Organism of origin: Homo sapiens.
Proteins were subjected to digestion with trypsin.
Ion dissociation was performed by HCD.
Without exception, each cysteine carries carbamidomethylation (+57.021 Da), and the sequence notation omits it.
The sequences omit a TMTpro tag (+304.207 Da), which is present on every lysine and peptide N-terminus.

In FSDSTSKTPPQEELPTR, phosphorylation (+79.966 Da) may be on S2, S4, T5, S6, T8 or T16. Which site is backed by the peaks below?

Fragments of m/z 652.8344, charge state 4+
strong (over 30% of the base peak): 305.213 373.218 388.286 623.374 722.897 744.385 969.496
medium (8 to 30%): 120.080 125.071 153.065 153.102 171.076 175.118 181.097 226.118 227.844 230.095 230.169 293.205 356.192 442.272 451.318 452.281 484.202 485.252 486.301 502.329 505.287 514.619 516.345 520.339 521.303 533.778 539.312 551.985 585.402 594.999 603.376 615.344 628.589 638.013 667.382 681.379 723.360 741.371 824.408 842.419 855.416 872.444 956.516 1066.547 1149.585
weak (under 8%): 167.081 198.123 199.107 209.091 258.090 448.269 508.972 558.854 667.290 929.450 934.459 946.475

The modified site is T8, giving FSDSTSKT(+79.97)PPQEELPTR. With the modification on T8 there is a fit to b7²⁺ at 681.379 and b6 at 929.450; with it on S6 there is not. When tested against b7²⁺ at 681.379, b5 at 842.419 and b6 at 929.450, the placement at T8 holds and the placement at T5 does not. Looking at b7²⁺ at 681.379, b4 at 741.371 and b5 at 842.419, the match is with T8, not with S4.

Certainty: 0.99
Annotated peaks: 969.50 [y8]; 722.90 [b8-H3PO4²⁺]; 305.21 [tag ion]; 744.39 [y6]; 373.22 [y3]; 741.37 [b4]; 486.30 [y4]; 681.38 [b7²⁺]; 872.44 [y7]; 533.78 [y9²⁺]; 452.28 [b1]; 615.34 [y5]; 175.12 [y1]; 520.34 [internal-SK]; 1066.55 [y9]; 181.10 [internal-PT-H2O]; 356.19 [y3-NH3]; 723.36 [b4-H2O]; 1149.59 [y10-H3PO4]; 855.42 [y7-NH3]; 842.42 [b5]; 539.31 [b2]; 226.12 [internal-PQ]; 120.08 [imm. F]; 485.25 [y8²⁺]; 502.33 [internal-SK-H2O]; 824.41 [b5-H2O]; 484.20 [internal-PQEE]; 521.30 [b2-H2O]; 929.45 [b6]; 198.12 [internal-PQ-CO]; 199.11 [internal-PT]